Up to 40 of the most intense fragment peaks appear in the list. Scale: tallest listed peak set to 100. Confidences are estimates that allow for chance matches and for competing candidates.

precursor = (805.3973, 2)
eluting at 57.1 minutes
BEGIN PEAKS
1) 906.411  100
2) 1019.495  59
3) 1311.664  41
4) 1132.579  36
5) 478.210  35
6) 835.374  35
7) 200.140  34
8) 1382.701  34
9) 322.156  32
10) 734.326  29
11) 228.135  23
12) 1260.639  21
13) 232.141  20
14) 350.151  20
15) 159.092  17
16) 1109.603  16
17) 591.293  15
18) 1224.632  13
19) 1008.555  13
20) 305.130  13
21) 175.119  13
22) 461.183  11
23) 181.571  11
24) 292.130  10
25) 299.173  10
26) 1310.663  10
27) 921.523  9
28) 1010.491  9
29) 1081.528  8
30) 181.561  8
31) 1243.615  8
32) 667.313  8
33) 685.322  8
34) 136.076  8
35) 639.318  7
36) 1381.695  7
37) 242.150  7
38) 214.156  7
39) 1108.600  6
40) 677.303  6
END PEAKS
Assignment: WYQLIATGC(+57.02)K(+42.01)DGR
How sure: very high, 99%
Modifications: carbamidomethylation on C9 and acetylation on K10
Precursor mass error: +5.1 ppm
Explained intensity: 63%
Bonds covered: 9 of 12
Organism: Saccharomyces cerevisiae
Order taken from the database: W1-Y2, C9-D11
Identified fragments:
- 175.119: y1
- 232.141: y2
- 677.303: y5
- 734.326: y6
- 835.374: y7
- 906.411: y8
- 1019.495: y9
- 1132.579: y10
- 1260.639: y11
- 350.151: b2
- 478.210: b3
- 591.293: b4
- 1243.615: y11-NH3
- 461.183: b3-NH3
- 322.156: a2
- 214.156: internal-QL-CO
- 242.150: internal-QL
- 292.130: internal-YQ
- 136.076: imm(Y)
- 159.092: imm(W)

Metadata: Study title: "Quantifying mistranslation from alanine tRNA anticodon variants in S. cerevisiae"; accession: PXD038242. The material is from Saccharomyces cerevisiae. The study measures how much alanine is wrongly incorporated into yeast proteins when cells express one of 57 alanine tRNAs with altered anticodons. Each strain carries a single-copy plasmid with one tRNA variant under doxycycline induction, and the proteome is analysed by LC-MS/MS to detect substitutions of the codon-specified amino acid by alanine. Recorded for this sample: material: cells; medium: medium lacking leucine and uracil. Protease: trypsin. Measured on Orbitrap Eclipse (HCD).